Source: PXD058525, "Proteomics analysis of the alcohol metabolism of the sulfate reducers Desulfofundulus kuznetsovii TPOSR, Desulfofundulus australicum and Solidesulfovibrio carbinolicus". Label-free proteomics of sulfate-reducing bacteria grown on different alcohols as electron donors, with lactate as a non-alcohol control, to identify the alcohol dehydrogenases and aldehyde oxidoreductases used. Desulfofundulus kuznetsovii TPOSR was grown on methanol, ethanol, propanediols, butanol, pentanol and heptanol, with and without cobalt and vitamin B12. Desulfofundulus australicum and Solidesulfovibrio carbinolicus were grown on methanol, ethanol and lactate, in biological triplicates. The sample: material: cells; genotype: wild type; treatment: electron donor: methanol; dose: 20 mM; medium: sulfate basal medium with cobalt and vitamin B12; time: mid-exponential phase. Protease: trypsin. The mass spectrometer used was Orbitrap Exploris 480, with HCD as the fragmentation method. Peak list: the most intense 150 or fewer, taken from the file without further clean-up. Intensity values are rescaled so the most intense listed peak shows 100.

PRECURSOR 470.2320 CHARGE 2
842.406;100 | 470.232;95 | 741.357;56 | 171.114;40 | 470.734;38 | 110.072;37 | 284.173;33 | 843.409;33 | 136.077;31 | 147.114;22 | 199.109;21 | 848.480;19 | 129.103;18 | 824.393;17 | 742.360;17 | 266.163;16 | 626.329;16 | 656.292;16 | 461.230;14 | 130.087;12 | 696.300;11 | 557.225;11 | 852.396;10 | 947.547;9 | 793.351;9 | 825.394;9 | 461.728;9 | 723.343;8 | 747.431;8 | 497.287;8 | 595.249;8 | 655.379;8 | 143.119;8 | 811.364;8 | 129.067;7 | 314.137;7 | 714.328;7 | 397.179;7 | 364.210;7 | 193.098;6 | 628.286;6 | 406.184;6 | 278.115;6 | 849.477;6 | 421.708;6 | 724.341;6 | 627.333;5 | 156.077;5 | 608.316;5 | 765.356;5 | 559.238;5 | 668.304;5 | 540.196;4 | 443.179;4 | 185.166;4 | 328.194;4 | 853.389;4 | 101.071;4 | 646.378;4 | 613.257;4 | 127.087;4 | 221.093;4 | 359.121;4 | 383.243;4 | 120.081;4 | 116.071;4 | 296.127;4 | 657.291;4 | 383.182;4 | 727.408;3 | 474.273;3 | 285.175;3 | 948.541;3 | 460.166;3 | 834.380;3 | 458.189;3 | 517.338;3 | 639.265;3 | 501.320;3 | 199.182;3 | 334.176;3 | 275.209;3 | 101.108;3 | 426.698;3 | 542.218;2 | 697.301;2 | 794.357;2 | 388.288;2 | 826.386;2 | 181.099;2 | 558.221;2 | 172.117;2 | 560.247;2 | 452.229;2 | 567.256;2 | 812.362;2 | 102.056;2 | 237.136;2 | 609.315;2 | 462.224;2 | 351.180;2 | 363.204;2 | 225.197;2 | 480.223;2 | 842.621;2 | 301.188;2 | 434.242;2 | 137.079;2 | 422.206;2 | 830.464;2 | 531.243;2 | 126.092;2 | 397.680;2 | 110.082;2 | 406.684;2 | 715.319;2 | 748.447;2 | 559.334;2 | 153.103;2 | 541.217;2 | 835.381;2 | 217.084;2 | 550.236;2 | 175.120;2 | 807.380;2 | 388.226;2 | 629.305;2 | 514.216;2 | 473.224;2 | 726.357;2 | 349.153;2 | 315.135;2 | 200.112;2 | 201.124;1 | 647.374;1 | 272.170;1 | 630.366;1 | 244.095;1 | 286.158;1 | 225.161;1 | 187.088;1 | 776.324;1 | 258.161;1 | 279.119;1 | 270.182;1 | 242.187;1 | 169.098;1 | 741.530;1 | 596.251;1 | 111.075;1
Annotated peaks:
K immonium: 101.11
E immonium: 102.06
H immonium: 110.07
H immonium isotope: 111.08
y1-H2O+: 129.10
y1-NH3+: 130.09
y1+: 147.11
a2+: 171.11
a2+ isotope: 172.12
b2-H2O+: 181.10
b2+: 199.11
b2+ isotope: 200.11
int(TD): 217.08
int(VH): 237.14
int(EN): 244.10
y2-H2O+: 266.16
y2+: 284.17
y2+ isotope: 285.18
b3-H2O+: 296.13
b3+: 314.14
int(NVH): 351.18
int(DEN): 359.12
y3+: 383.24
b7++: 397.18
b7++ isotope: 397.68
y7++: 421.71
y7++ isotope: 422.21
b4+: 443.18
int(DENV): 458.19
int(TDEN): 460.17
p-H2O++: 461.23
p-H2O++ isotope: 461.73
p++: 470.23
p++ isotope: 470.73
int(ENVH): 480.22
y4+: 497.29
b5-NH3+: 540.20
b5+: 557.23
y5-H2O+: 608.32
y5-H2O+ isotope: 609.32
y5+: 626.33
y5+ isotope: 627.33
b6-NH3+: 639.27
b6+: 656.29
b6+ isotope: 657.29
y6-H2O+: 723.34
y6-H2O+ isotope: 724.34
y6+: 741.36
y6+ isotope: 742.36
a7+: 765.36
b7-NH3+: 776.32
b7+: 793.35
b7+ isotope: 794.36
y7-H2O+: 824.39
y7-H2O+ isotope: 825.39
y7+: 842.41
y7+ isotope: 843.41
Possible identities:
1. PTDENVHK (0.99)
Mods: none; Chemical formula: C39H62N12O15; Intensity explained: 68%; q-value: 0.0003; From protein: L-threonine dehydrogenase (C3Y92_00550, A0A4P6HFU0); Protein positions: 76-83; Measured neutral mass: 938.449 Da; Stretches of unproven order: none